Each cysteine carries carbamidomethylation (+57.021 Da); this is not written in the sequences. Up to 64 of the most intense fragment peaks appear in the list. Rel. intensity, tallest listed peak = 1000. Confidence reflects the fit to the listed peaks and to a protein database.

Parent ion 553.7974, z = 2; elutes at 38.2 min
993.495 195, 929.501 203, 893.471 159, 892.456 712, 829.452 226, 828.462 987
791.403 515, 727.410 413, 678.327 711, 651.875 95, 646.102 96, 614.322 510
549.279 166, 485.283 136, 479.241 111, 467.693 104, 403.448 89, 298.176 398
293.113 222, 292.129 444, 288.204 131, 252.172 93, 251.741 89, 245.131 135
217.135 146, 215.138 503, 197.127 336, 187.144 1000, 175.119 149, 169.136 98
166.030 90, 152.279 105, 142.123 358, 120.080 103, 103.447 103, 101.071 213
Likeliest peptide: ITTLENM(ox)IR
Confidence: very strong
PTMs: oxidation on M7
Elemental formula: C46H83N13O16S
Monoisotopic mass: 1105.5801 Da
Mass error: +0.1 ppm
Share of listed intensity explained: 60%
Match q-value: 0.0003
Protein: Transcription elongation factor GreA (greA, A0AAP7N5K6)
Position in protein: 65-73
Peak labels: 175.119 [y1], 187.144 [a2], 197.127 [b2-H2O], 215.138 [b2], 288.204 [y2], 298.176 [b3-H2O], 485.283 [y4-CH4SO], 549.279 [y4], 614.322 [y5-CH4SO], 678.327 [y5], 727.410 [y6-CH4SO], 791.403 [y6], 892.456 [y7], 929.501 [y8-CH4SO], 993.495 [y8]

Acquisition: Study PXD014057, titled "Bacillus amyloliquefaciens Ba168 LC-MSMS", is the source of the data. Sample origin: Bacillus amyloliquefaciens. Culture supernatant proteins precipitated with ammonium sulfate, FASP digestion with trypsin, C18 desalting; nanoLC-MS/MS on C18 (60 min gradient) with Q Exactive, positive mode, data-dependent top10 HCD. Experimental condition: strain: Ba168 (CGMCC 6462); material: culture supernatant proteins; medium: inorganic nitrogen medium (glucose, ammonium sulfate); time: 72 h; extract: ammonium sulfate precipitate, tryptic digest. The proteins had been digested by trypsin. Acquired on Q Exactive.